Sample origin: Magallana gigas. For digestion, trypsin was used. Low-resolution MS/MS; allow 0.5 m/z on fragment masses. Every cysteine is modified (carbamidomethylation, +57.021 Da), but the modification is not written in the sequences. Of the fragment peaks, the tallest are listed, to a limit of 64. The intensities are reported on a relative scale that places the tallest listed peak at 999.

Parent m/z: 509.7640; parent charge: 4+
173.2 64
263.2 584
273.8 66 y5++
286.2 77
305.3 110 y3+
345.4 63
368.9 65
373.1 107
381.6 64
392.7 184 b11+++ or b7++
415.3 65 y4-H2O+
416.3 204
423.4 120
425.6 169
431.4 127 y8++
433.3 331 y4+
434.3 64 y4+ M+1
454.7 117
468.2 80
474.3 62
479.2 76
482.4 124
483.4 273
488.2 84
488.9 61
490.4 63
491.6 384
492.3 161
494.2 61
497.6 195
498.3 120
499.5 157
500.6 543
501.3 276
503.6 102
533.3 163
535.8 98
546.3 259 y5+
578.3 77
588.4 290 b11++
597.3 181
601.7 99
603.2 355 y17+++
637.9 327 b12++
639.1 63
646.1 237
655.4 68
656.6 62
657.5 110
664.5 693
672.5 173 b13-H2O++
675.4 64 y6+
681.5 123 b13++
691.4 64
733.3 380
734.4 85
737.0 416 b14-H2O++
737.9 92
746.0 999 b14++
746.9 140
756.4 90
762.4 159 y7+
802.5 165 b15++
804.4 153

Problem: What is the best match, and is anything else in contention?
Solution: TQDLTHSLHAAVSEIQASK (prob. 99%)

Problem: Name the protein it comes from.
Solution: Rab GTPase-activating protein 1 (A0A8W8LJL2), residues 988 to 1006; it is shared, with other genes numbering 12.